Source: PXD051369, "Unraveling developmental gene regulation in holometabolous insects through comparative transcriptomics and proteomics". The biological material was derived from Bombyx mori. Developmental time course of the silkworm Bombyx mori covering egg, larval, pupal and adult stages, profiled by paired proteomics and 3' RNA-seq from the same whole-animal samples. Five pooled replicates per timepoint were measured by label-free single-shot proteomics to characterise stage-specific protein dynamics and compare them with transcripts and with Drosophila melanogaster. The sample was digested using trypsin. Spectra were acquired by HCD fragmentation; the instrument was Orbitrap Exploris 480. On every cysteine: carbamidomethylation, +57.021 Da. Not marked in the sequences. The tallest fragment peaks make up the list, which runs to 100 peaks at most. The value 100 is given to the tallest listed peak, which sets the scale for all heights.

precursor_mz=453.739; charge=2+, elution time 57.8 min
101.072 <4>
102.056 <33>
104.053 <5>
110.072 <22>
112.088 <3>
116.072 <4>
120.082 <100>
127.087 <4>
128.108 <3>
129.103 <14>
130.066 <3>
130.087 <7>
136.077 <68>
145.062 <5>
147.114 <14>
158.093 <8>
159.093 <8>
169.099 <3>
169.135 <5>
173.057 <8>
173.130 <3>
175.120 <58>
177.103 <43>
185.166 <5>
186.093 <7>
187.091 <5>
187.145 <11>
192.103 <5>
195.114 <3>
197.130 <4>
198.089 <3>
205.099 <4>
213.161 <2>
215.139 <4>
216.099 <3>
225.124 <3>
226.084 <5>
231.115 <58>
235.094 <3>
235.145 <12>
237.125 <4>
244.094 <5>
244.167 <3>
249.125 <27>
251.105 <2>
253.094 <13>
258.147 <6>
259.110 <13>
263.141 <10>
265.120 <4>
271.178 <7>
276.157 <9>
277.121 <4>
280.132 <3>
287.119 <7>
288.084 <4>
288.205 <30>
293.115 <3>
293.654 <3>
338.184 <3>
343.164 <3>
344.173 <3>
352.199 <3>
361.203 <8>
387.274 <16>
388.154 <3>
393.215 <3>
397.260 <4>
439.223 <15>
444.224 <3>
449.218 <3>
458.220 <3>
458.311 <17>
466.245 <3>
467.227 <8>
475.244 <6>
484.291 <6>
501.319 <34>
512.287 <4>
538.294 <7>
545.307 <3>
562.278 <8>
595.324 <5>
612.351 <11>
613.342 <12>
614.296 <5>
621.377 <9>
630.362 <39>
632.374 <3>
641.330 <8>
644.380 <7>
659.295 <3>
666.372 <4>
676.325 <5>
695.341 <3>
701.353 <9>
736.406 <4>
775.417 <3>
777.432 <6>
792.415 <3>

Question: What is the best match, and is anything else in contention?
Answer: EFENVIR 99%

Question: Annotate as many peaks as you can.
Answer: F immonium = 120.082; y1 = 175.120; y5 = 630.362; y4 = 501.319; a1 = 102.056; y2 = 288.205; a2 = 249.125; y3 = 387.274; b2-H2O = 259.110; y5-H2O = 612.351; y1-NH3 = 158.093; y2-NH3 = 271.178; y6 = 777.432; y4-NH3 = 484.291; b2 = 277.121; R-NH3 immonium = 112.088; int ENV = 343.164; b3-H2O = 388.154
Probable co-eluting peptide: TIHDFANSNWR (3+, m/z 454.22): b2 = 215.139; b3 = 352.199; y2 = 361.203; b4 = 467.227; y3 = 475.244; y4 = 562.278; b5 = 614.296; y5 = 676.325